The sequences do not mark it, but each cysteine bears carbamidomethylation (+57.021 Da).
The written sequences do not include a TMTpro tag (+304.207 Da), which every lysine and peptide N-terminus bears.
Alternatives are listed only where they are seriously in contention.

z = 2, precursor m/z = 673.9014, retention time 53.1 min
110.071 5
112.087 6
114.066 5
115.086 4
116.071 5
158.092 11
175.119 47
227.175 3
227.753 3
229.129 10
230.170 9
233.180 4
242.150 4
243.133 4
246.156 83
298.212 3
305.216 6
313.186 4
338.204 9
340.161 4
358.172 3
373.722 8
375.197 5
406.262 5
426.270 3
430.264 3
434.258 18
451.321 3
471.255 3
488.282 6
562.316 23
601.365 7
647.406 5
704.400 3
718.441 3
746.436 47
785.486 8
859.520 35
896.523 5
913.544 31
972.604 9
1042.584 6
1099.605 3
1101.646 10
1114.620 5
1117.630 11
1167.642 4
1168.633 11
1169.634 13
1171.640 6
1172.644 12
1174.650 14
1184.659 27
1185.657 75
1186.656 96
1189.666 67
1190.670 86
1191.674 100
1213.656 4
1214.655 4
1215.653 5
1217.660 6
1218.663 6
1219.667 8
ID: EQLALLEAR
ID confidence: 0.99
Also possible: nothing close
Modified residues: only the fixed ones; Elemental formula: C53[13C]7H104N14[15N]2O18; Calculated monoisotopic mass: 1345.7890 Da; Error: -0.6 ppm; Cleavages seen: 7 of 8; Protein match: Coiled-coil and C2 domain-containing protein 1B (CC2D1B, Q5T0F9); Location: 535-543
Assignments: y1 = 175.119, y2 = 246.156, y3 = 375.197, y4 = 488.282, y5 = 601.365, y7 = 785.486, y8 = 913.544, b1 = 434.258, b2 = 562.316, b4 = 746.436, b5 = 859.520, b6 = 972.604, b7 = 1101.646, y1-NH3 = 158.092, y2-NH3 = 229.129, y3-NH3 = 358.172, y4-NH3 = 471.255, y8-NH3 = 896.523, a1 = 406.262, a3 = 647.406, a4 = 718.441, int. LAL = 298.212, int. QLA = 313.186, int. QLAL = 426.270, Imm-R-NH3 = 112.087, tag ion = 305.216

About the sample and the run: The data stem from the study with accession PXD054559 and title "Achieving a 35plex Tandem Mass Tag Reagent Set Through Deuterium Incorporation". In terms of species, the sample is from Homo sapiens. Experimental condition: material: cells. Digestion enzyme: trypsin. Fragmentation | HCD.